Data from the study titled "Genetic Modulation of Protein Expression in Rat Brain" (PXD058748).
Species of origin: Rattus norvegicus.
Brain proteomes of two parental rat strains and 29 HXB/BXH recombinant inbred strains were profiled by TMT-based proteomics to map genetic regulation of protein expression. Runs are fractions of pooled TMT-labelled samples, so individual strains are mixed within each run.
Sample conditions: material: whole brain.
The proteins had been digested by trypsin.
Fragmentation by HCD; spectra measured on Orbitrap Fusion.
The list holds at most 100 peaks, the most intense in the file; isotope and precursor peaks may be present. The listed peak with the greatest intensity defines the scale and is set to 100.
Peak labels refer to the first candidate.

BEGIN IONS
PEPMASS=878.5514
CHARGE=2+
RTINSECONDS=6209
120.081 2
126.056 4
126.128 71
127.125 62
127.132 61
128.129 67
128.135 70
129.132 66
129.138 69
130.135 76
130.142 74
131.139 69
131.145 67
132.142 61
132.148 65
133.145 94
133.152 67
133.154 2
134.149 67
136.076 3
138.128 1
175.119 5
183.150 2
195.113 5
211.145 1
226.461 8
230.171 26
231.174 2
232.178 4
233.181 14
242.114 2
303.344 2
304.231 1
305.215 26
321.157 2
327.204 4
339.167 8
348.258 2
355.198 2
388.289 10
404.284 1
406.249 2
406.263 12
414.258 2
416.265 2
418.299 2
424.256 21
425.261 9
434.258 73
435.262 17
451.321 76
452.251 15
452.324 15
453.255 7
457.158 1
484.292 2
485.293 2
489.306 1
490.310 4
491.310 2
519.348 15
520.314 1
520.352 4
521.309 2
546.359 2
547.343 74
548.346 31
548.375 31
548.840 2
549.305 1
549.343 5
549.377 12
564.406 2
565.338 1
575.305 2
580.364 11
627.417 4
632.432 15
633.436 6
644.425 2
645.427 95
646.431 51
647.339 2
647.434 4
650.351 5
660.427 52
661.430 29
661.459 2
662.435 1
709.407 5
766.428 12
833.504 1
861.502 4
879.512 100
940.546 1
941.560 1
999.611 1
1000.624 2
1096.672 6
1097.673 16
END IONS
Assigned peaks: 451.321 is y1 +K(+304.21), 548.375 is y2 +P, 645.427 is y3 +P, 999.611 is y7, 1096.672 is y8 +P, 548.840 is y8^2+, 434.258 is b1 +(+304.21)-E, 547.343 is b2 +L, 660.427 is b3 +L, 627.417 is y3-18, 406.263 is a1, 519.348 is a2, 632.432 is a3, 183.150 is int LP-28, 195.113 is int PP, 211.145 is int LP, 242.114 is int PSG, 339.167 is int PPSG, 355.198 is int PSGL, 452.251 is int PPSGL, 549.305 is int PPSGLP, 305.215 is whole tag, 126.128 is reporter ion, 127.125 is reporter ion, 127.132 is reporter ion, 128.129 is reporter ion, 128.135 is reporter ion, 129.132 is reporter ion, 129.138 is reporter ion, 130.135 is reporter ion, 130.142 is reporter ion, 131.139 is reporter ion, 131.145 is reporter ion, 132.142 is reporter ion, 132.148 is reporter ion, 133.145 is reporter ion, 133.152 is reporter ion, 133.154 is reporter ion, 134.149 is reporter ion, 435.262 is b1 M+1, 452.324 is y1 M+1, 453.255 is int PPSGL M+1, 520.352 is a2 M+1, 548.346 is b2 M+1, 633.436 is a3 M+1, 646.431 is y3 M+1, 647.434 is y3 M+2, 661.430 is b3 M+1, 662.435 is b3 M+2
Top hit: (+304.21)-ELLPPSGLPPK(+304.21)
ID confidence: 99%
PTMs: a TMTpro tag on the N-terminus and a TMTpro tag on K11
Theoretical neutral mass: 1755.0792 Da
Precursor neutral mass: 1755.088 Da
Order not shown by the fragments: P5-L8